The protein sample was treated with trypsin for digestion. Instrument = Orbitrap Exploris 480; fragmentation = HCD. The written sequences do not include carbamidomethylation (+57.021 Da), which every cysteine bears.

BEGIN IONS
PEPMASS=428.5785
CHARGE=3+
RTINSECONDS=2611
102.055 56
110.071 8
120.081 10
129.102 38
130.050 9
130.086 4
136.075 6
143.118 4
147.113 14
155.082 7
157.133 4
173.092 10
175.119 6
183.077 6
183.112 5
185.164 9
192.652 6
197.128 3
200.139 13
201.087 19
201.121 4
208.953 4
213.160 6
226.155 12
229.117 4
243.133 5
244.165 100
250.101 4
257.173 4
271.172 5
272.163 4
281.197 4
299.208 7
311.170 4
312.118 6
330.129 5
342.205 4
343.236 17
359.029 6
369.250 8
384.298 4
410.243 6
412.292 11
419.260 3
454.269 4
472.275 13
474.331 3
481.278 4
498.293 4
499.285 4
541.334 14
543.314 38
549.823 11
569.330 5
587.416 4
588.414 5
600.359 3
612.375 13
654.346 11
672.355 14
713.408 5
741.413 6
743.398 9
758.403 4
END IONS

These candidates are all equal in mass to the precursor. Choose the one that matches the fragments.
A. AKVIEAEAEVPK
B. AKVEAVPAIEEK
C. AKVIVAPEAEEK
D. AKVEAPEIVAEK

A

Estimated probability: 99%
Ions assigned: y2 244.165, immonium E 102.055, y1-H2O 129.102, y5 543.314, int EA 201.087, y3 343.236, b5 541.334, y6 672.355, y1 147.113, b6 612.375, y4 472.275, b2 200.139, y2-H2O 226.155, y6-H2O 654.346, b4 412.292, int EA-CO 173.092, y7 743.398, int VI-CO 185.164, b3 299.208, int EAE-H2O 312.118, int EA-H2O 183.077, b7 741.413, int VI 213.160, b2-NH3 183.112, b5^2 271.172, int IE 243.133, int EAE 330.129, b3-H2O 281.197, y4-H2O 454.269, a4 384.298, y1-NH3 130.086, y5^2 272.163, int EV 229.117, int VIE 342.205, int EV-CO 201.121, int VP 197.128